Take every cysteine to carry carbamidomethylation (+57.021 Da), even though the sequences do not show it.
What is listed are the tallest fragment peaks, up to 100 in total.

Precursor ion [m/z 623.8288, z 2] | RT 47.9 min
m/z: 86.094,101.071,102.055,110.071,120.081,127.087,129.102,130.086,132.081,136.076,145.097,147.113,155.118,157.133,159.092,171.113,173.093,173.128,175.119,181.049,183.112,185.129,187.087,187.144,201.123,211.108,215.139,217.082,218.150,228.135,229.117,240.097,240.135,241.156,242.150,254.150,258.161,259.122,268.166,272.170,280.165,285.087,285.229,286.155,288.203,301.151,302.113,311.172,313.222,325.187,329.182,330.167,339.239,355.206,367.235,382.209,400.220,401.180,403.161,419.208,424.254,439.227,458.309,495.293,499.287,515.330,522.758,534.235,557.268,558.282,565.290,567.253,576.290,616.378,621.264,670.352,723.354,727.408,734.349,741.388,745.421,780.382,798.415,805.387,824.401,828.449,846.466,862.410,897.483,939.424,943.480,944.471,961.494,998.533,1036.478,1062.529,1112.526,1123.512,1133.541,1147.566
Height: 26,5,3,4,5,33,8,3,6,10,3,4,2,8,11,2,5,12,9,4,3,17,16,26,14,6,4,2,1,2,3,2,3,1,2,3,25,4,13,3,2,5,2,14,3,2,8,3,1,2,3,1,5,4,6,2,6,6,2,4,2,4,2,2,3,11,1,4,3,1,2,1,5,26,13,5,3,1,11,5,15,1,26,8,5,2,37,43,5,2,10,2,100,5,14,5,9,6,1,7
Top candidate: IATVGALSDM(+15.99)PR, 75%; alternatively none of these, 25%
Precursor neutral mass: 1245.643 Da
Peak assignments: 175.119 [y1], 272.170 [y2], 419.208 [y3], 534.235 [y4], 621.264 [y5], 734.349 [y6], 805.387 [y7], 862.410 [y8], 1062.529 [y10], 185.129 [b2], 828.449 [b9], 557.268 [y5-CH4SO], 670.352 [y6-CH4SO], 741.388 [y7-CH4SO], 798.415 [y8-CH4SO], 897.483 [y9-CH4SO], 998.533 [y10-CH4SO], 522.758 [y10-H2O²⁺], 558.282 [y11-H2O²⁺], 268.166 [b3-H2O], 367.235 [b4-H2O], 424.254 [b5-H2O], 495.293 [b6-H2O], 157.133 [a2], 228.135 [internal-VGA], 242.150 [internal-GAL], 329.182 [internal-ATVG], 86.094 [L/I immonium]

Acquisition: Sample: Sordaria macrospora. Experimental condition: strain: R19027 (wild type); genotype: wild type; genome: PRJNA391581; material: mycelium; time: 7 days; medium: BMM liquid medium; method: trypsin digestion, pH 8. Proteolytic enzyme: trypsin.